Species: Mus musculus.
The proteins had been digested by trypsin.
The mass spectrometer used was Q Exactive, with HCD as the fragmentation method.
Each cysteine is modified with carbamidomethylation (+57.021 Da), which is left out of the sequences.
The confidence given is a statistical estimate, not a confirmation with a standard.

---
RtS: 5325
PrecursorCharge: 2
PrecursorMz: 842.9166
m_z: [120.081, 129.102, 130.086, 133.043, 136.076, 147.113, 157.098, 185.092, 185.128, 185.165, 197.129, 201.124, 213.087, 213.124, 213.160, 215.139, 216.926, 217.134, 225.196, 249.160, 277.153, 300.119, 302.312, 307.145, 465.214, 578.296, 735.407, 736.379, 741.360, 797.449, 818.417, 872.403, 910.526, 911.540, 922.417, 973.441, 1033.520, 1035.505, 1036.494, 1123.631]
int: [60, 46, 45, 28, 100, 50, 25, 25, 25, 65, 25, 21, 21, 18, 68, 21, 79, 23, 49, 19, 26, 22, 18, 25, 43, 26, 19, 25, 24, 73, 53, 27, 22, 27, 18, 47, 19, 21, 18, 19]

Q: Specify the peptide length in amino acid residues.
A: Its length is 15 residues.

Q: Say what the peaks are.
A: 147.113 = y1 +K, 307.145 = y2 +C, 465.214 = y4 +SA, 578.296 = y5 +L, 741.360 = y6 +Y, 872.403 = y7 +M, 973.441 = y8 +T, 213.160 = b2 +VL, 129.102 = y1-H2O, 130.086 = y1-NH3, 185.165 = a2, 300.119 = internal PSD, 133.043 = imm(C(cam)), 136.076 = imm(Y)

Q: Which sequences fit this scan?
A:
  VLSPSDLTMYLSACK (near certain, 99%)

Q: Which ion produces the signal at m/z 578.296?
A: The peak at m/z 578.296 is assigned to y5, which represents the last 5 residues (LSACK), charge 1+.